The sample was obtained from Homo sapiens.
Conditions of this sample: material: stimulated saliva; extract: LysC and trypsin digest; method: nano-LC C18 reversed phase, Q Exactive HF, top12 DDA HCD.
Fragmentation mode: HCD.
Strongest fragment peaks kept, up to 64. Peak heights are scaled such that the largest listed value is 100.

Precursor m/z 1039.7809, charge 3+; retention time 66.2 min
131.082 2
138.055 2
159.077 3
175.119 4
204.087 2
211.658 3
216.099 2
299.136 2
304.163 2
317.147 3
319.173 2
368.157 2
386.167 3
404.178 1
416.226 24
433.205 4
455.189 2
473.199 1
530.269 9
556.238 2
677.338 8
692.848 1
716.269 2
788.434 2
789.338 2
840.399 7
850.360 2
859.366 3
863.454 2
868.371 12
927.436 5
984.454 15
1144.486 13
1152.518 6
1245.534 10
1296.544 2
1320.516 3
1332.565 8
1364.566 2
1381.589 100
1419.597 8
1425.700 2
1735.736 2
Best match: VDAVINHMC(cam)GN(deam)AVSAGTSSTC(cam)GSYFNPGSR - uncertain; VDAVIN(deam)HMC(cam)GNAVSAGTSSTC(cam)GSYFNPGSR - uncertain; VDAVINHMC(cam)GNAVSAGTSSTC(cam)GSYFNPGSR at M+1 - outside chance
Measured neutral mass: 3116.321 Da
Identified fragments (top candidate): 416.226 -> y_4, 984.454 -> y_9, 1144.486 -> y_10, 868.371 -> y_17++, 1245.534 -> y_11, 530.269 -> y_5, 1332.565 -> y_12, 1419.597 -> y_13, 677.338 -> y_6, 840.399 -> y_7, 927.436 -> y_8, 175.119 -> y_1, 317.147 -> internal-SAGT, 859.366 -> y_17-H2O++, 159.077 -> internal-SA, 131.082 -> internal-SA-CO, 789.338 -> y_15++, 1735.736 -> y_17, 216.099 -> internal-SAG, 319.173 -> y_3